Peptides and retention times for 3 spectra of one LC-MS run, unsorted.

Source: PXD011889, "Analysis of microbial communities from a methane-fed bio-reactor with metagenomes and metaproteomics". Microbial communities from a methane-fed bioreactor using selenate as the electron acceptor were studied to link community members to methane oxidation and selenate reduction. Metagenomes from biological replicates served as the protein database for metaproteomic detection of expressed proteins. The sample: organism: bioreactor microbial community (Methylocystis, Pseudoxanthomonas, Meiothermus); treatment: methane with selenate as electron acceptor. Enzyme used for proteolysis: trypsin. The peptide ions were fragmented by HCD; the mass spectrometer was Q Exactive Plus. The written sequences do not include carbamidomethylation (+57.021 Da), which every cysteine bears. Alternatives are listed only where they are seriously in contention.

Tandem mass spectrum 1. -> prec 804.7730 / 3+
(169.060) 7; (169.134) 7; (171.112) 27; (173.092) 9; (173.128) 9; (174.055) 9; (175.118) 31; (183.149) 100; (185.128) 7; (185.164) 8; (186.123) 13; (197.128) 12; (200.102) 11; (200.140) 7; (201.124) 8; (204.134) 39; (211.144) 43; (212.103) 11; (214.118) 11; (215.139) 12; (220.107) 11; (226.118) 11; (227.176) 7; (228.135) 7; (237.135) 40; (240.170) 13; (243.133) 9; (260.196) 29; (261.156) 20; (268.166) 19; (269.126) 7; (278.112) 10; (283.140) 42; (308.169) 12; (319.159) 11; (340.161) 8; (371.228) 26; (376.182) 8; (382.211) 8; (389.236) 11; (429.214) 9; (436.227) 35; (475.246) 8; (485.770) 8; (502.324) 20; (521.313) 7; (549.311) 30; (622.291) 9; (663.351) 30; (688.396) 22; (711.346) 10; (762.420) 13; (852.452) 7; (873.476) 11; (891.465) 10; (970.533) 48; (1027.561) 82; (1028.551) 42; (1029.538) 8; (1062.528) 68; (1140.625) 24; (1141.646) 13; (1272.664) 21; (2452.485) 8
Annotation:
ion	m/z
y2 +IK	260.20
y3 +E	389.24
y4 +I	502.32
y5 +W	688.40
y7 +GQ	873.48
y8 +P	970.53
y8²⁺	485.77
y9 +G	1027.56
y10 +I	1140.63
b2 +VH	237.14
b3 +A	308.17
b4 +Q	436.23
b5 +I	549.31
b6 +N	663.35
b7 +V	762.42
b8 +E	891.47
b11 +GGG	1062.53
b13 +PI	1272.66
y3-H2O	371.23
a5	521.31
IG internal	171.11
PI-CO internal	183.15
NV-CO internal	186.12
AQ internal	200.10
IN-CO internal	200.14
PI internal	211.14
GGP internal	212.10
NV internal	214.12
IE-CO internal	215.14
II internal	227.18
IN internal	228.14
IE internal	243.13
GPI internal	268.17
PGQ internal	283.14
GPGQ internal	340.16
WIE internal	429.21
PGQWIE internal	711.35
Top hit: VHAQINVEGGGPIIGPGQWIEIK - 99%
tR = 45.9 min

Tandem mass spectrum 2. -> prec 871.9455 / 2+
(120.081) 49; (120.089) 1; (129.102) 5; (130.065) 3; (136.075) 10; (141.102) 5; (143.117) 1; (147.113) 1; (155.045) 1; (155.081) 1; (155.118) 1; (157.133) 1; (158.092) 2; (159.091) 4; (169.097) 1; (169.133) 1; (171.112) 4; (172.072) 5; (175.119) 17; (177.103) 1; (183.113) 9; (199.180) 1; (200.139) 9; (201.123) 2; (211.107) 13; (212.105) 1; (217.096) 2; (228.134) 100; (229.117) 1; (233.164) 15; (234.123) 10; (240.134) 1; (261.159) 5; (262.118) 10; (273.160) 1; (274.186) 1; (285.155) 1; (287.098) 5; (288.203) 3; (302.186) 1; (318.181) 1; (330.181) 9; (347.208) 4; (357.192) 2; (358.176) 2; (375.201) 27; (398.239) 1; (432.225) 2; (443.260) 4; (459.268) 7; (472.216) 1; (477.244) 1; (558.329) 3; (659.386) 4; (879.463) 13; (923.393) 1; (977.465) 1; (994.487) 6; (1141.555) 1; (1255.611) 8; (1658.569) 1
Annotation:
ion	m/z
y1 +R	175.12
y2 +L	288.20
y4 +GN	459.27
y5 +V	558.33
y6 +T	659.39
y8 +GY	879.46
y9 +D	994.49
y10 +F	1141.56
y12 +GG	1255.61
b2 +IN	228.13
b3 +F	375.20
y1-NH3	158.09
y9-NH3	977.47
b2-NH3	211.11
b3-H2O	357.19
b3-NH3	358.18
a2	200.14
a3	347.21
LG-CO internal	143.12
LG internal	171.11
GN internal	172.07
TV-H2O internal	183.11
TV internal	201.12
FL-CO internal	233.16
NF-CO internal	234.12
FL internal	261.16
NF internal	262.12
GNL internal	285.16
FLG internal	318.18
NFLG internal	432.23
imm(F)	120.08
imm(Y)	136.08
Top hit: INFLGGFDGYTVGNLR - 99%
tR = 50.7 min

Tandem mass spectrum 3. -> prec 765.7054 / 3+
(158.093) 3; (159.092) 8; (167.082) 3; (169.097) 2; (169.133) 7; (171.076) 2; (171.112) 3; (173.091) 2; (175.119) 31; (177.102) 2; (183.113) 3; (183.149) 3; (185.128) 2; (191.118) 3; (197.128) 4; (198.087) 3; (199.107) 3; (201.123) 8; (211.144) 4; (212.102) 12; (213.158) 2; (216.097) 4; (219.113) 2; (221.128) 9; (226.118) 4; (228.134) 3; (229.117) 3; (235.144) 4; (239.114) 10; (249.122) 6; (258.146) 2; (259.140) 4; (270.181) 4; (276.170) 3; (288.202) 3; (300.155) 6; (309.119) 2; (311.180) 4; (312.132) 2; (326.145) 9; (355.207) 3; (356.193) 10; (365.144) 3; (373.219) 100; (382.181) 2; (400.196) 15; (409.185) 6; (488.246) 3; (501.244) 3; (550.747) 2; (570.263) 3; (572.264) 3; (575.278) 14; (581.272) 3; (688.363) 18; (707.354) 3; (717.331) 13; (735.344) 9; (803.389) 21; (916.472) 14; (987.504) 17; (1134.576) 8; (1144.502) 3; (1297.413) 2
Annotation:
ion	m/z
y1 +R	175.12
y2 +T	276.17
y3 +P	373.22
y4 +D	488.25
y5 +S	575.28
y6 +L	688.36
y7 +D	803.39
y8 +L	916.47
y9 +A	987.50
y10 +F	1134.58
b3 +YVH	400.20
b4 +T	501.24
b6 +SF	735.34
b10²⁺	581.27
y1-NH3	158.09
y2-NH3	259.14
y3-H2O	355.21
y3-NH3	356.19
b3-H2O	382.18
b5-H2O	570.26
b6-H2O	717.33
b10-NH3	1144.50
b10-H2O²⁺	572.26
a2	235.14
a6	707.35
PT-CO internal	171.11
LS-H2O internal	183.11
AL internal	185.13
FA-CO internal	191.12
NT-H2O internal	198.09
PT internal	199.11
LS internal	201.12
PN internal	212.10
NT internal	216.10
FA internal	219.11
TF-CO internal	221.13
LD internal	229.12
HT internal	239.11
TF internal	249.12
ALD internal	300.16
HTS internal	326.15
Top hit: YVHTSFPNNTFALDLSDPTR - 99%
tR = 41.9 min